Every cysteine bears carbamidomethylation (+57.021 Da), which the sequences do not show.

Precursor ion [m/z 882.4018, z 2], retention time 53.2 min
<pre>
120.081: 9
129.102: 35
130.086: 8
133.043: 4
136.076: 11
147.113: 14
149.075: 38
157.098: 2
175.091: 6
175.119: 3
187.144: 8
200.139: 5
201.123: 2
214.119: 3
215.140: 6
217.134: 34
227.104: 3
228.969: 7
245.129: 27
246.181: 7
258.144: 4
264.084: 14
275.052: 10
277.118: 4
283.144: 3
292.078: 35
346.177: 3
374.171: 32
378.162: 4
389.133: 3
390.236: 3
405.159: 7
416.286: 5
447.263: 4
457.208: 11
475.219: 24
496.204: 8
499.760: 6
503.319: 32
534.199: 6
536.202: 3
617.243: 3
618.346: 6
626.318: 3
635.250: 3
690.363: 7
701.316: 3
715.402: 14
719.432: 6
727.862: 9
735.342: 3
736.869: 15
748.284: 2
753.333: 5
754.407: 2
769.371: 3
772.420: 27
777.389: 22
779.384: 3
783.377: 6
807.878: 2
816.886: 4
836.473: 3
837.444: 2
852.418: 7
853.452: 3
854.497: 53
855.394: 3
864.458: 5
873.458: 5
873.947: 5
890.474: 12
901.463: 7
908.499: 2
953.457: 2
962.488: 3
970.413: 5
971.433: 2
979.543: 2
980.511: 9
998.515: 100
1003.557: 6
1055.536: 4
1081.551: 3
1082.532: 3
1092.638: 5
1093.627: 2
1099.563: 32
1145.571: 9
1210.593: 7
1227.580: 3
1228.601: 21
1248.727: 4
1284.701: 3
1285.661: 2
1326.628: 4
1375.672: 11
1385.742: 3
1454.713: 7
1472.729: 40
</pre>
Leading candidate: MCPFETPEGPN[Deamidated]SGLVK [0.99]
Molecular formula: C76H118N18O26S2
Monoisotopic mass: 1762.7906 Da
Bond coverage: 14 of 15
Residues whose order the peaks leave open: G13-L14
Fragment annotation: 120.081 (F immonium), 129.102 (y1-H2O), 130.086 (y1-NH3), 133.043 (C(cam) immonium), 147.113 (y1), 217.134 (PF-CO internal), 227.104 (PE internal), 245.129 (PF internal), 246.181 (y2), 258.144 (SGL internal), 264.084 (a2), 277.118 (FE internal), 292.078 (b2), 374.171 (PFE internal), 389.133 (b3), 405.159 (CPF internal), 416.286 (y4), 475.219 (PFET internal), 496.204 (PEGPN[Deamidated] internal), 499.760 (y10²⁺), 503.319 (y5), 534.199 (CPFE internal), 536.202 (b4), 618.346 (y6), 701.316 (PFETPE internal), 715.402 (y7), 727.862 (y14-H2O²⁺), 736.869 (y14²⁺), 748.284 (b6-H2O), 754.407 (y8-H2O), 772.420 (y8), 807.878 (y15-H2O²⁺), 816.886 (y15²⁺), 901.463 (y9), 980.511 (y10-H2O), 998.515 (y10), 1081.551 (y11-H2O), 1082.532 (y11-NH3), 1099.563 (y11), 1210.593 (y12-H2O), 1228.601 (y12), 1375.672 (y13), 1454.713 (y14-H2O), 1472.729 (y14)

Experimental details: The sample: organism: Metallosphaera javensis; material: whole cells; treatment: none (host monoculture). Digestion of the proteins employed trypsin. The instrument was Orbitrap Exploris 480, and the fragmentation method was HCD.